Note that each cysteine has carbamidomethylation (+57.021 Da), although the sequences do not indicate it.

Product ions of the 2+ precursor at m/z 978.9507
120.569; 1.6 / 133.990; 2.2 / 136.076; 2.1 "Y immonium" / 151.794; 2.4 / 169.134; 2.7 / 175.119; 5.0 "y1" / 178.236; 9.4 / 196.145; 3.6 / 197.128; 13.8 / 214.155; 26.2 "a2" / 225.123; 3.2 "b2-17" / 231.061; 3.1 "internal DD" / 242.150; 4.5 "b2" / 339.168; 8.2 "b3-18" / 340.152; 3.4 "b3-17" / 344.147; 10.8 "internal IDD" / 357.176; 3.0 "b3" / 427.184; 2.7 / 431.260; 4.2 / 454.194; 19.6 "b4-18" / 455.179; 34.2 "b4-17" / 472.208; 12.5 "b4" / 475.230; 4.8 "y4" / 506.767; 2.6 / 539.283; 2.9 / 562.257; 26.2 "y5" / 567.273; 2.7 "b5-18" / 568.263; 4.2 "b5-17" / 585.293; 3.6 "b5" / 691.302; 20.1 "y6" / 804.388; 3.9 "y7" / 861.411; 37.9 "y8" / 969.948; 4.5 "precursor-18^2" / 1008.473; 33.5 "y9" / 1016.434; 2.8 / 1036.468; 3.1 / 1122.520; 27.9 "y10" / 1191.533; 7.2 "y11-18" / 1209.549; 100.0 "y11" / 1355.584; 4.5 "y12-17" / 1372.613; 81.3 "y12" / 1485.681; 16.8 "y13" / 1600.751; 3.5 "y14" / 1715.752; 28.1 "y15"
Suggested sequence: QIDDLYSNFGIESGNER
Conf.: confident
Mods: none
Bonds covered: 13 of 16
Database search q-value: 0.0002
From protein: Nuclear cap-binding protein subunit 3 (LOC113506120, A0A7E5WVB3)
Species: Trichoplusia ni

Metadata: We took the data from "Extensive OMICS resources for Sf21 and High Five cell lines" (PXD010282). The study's record names Spodoptera frugiperda and Trichoplusia ni. Sample conditions: strain: High Five; material: cells; extract: tryptic peptides, high pH reversed-phase prefractionated; method: MaxQuant Andromeda peak list, HCD FTMS. The protein sample was treated with trypsin for digestion. Where isotope peaks gave a fragment's charge, it was converted to its singly charged m/z.